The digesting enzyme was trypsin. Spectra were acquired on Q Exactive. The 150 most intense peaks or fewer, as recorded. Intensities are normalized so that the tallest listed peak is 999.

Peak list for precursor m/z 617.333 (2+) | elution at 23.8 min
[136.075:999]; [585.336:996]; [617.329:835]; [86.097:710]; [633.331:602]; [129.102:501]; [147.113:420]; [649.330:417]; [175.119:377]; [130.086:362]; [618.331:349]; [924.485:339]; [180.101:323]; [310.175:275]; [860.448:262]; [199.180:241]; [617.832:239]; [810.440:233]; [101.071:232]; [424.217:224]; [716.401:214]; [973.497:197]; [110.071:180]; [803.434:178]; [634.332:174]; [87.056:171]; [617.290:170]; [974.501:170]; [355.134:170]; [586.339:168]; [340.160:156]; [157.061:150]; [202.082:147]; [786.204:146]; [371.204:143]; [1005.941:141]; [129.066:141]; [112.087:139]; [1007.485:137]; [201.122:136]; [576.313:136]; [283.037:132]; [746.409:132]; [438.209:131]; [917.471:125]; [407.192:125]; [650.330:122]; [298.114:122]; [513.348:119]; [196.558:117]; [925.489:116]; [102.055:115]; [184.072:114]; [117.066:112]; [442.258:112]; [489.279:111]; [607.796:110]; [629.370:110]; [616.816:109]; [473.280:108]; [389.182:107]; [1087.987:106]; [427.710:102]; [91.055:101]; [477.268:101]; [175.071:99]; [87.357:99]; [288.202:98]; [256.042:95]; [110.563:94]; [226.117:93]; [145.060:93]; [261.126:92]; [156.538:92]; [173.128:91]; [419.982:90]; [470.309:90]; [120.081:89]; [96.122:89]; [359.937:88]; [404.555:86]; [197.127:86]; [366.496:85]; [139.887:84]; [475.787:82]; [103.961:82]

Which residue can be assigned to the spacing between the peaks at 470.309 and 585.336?
Measured gap 115.027 versus residue mass 115.027: a match to aspartate (D).

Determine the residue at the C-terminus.
That is lysine (K).

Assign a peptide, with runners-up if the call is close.
LLSRDPQNYK (0.99)

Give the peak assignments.
147.113  y1
310.175  y2
424.217  y3
649.330  y5
1007.485  y8
470.309  b4
585.336  b5
810.440  b7
924.485  b8
129.102  y1-H2O
130.086  y1-NH3
407.192  y3-NH3
199.180  a2
617.329  parent(2+)
340.160  int(PQN)
86.097  immonium L/I
87.056  immonium N
101.071  immonium Q
112.087  immonium R-NH3
136.075  immonium Y
586.339  b5 M+1
617.832  parent(2+) M+1
618.331  parent(2+) M+2
650.330  y5 M+1
925.489  b8 M+1

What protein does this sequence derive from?
5-oxoprolinase, ATP-hydrolysing (OPLAH, A0A671WEW8), residues 35 to 44.

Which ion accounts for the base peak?
Ion immonium Y is the peak at m/z 136.075: the immonium ion of tyrosine.

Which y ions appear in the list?
y1, y2, y3, y5 and y8.